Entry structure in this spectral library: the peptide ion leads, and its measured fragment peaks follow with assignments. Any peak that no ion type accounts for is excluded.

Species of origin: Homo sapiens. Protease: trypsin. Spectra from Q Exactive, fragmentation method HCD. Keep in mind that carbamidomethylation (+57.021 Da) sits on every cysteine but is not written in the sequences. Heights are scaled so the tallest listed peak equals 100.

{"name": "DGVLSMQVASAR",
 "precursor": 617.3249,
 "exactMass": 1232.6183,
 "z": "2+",
 "mz_array": [86.10, 88.04, 101.07, 104.05, 158.09, 159.08, 173.06, 173.13, 175.12, 201.12, 244.13, 272.13, 333.19, 347.15, 385.21, 404.23, 503.30, 608.32, 631.36, 762.40, 831.43, 849.43, 962.52],
 "intensity_array": [63, 5, 6, 10, 4, 5, 12, 5, 21, 8, 29, 74, 13, 3, 5, 20, 23, 4, 37, 35, 8, 100, 65],
 "ann": ["imm L/I", "a1", "imm Q", "imm M", "y1-NH3", "int. AS", "b2", "int. LS-CO", "y1", "int. LS", "a3", "b3", "y3", "int. SMQ", "b4", "y4", "y5", "p-H2O 2+", "y6", "y7", "y8-H2O", "y8", "y9"]}
Assignment confidence: near certain

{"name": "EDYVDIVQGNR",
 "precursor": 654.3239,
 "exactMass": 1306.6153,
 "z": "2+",
 "mz_array": [101.07, 102.06, 136.08, 175.12, 217.09, 227.07, 228.14, 245.08, 289.17, 346.19, 378.17, 390.13, 408.14, 456.23, 457.22, 474.25, 489.21, 493.20, 556.28, 573.32, 604.22, 686.40, 784.40, 801.43, 900.51, 1063.56],
 "intensity_array": [2, 6, 75, 11, 6, 10, 4, 39, 4, 19, 12, 13, 21, 2, 6, 27, 8, 2, 2, 49, 10, 32, 6, 100, 33, 11],
 "ann": ["imm Q", "a1", "imm Y", "y1", "a2", "b2-H2O", "int. VQ", "b2", "y2", "y3", "int. DYV", "b3-H2O", "b3", "y4-H2O", "y4-NH3", "y4", "b4-H2O", "int. DYVD", "y5-NH3", "y5", "b5-H2O", "y6", "y7-NH3", "y7", "y8", "y9"]}
Assignment confidence: near certain